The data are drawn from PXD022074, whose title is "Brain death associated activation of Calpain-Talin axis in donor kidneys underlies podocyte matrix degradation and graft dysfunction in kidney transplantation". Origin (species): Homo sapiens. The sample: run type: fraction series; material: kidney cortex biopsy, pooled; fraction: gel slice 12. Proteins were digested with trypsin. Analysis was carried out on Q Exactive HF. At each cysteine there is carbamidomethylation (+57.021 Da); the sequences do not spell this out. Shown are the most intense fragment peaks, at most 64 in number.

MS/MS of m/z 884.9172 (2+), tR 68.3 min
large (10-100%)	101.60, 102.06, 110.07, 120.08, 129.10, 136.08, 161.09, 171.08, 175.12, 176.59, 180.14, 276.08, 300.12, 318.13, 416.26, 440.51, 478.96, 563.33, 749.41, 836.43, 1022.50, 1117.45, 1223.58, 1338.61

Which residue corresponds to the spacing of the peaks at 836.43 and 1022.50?
Delta = 186.07; match: tryptophan (W) (residue mass 186.08).

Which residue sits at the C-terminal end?
R (arginine).

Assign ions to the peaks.
ion	m/z
y1+	175.12
y3+	416.26
y4+	563.33
y5+	749.41
y6+	836.43
y7+	1022.50
y9+	1223.58
y10+	1338.61
b3+	318.13
b2-H2O+	171.08
b3-H2O+	300.12
a2+	161.09
E immonium	102.06
F immonium	120.08

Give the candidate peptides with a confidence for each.
STELDSNWSWFQLR
Chance of being right: 0.99
Lower-ranked matches: nothing close

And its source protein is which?
ADP-ribosylation factor GTPase-activating protein 3 (ARFGAP3, Q9NP61), residues 64 to 77.